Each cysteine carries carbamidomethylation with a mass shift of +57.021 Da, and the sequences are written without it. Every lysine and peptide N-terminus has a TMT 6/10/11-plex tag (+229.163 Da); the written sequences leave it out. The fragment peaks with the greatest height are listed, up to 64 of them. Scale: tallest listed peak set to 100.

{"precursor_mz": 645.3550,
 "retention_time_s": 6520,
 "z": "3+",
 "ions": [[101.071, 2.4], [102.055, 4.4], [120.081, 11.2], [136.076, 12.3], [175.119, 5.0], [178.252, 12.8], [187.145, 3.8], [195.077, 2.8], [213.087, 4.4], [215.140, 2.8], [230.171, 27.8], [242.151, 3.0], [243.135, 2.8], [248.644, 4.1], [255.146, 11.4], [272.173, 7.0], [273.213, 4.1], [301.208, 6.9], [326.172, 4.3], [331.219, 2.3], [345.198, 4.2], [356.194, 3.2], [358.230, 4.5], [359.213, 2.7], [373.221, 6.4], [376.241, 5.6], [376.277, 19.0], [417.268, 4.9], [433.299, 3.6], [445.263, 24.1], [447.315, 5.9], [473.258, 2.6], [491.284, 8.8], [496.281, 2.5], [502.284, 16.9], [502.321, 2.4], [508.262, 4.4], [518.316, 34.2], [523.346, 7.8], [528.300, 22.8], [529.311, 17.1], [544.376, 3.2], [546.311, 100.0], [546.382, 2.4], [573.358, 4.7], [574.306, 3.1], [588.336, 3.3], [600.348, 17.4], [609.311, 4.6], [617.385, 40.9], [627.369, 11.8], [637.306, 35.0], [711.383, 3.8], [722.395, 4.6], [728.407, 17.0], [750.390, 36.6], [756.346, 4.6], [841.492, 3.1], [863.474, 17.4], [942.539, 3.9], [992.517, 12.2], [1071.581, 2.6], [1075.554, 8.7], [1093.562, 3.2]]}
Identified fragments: y1 = 175.119 | y2 = 272.173 | y3 = 373.221 | y5 = 529.311 | y6 = 600.348 | y7 = 728.407 | y8 = 841.492 | y9 = 942.539 | y10 = 1071.581 | b1 = 345.198 | b2 = 508.262 | b3 = 637.306 | b4 = 750.390 | b5 = 863.474 | b6 = 992.517 | b7 = 1093.562 | y2-NH3 = 255.146 | y3-NH3 = 356.194 | y7-NH3 = 711.383 | b7-H2O = 1075.554 | a3 = 609.311 | a4 = 722.395 | Q immonium = 101.071 | E immonium = 102.055 | Y immonium = 136.076 | cleaved tag = 230.171
Best hit: DYEILETLQAGVTPR
Posterior probability: 99%
Formula: C83[13C]4H141N20[15N]O28 | Monoisotopic mass: 1933.0359 Da | Mass error: +3.7 ppm | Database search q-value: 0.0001 | Protein match: 40-residue YVTN family beta-propeller repeat protein (Dhaf_3472, B8FQ29) | Species: Desulfitobacterium hafniense | Precursor neutral mass: 1933.043 Da

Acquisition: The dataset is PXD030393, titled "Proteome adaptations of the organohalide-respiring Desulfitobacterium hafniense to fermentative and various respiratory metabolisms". Sample source (organism): Desulfitobacterium hafniense DCB-2. Recorded for this sample: strain: DCB-2; material: cells; extract: OFF-Gel peptide fraction; fraction: 01. The digesting enzyme was trypsin. How were the spectra acquired? On Orbitrap Fusion Lumos, using HCD.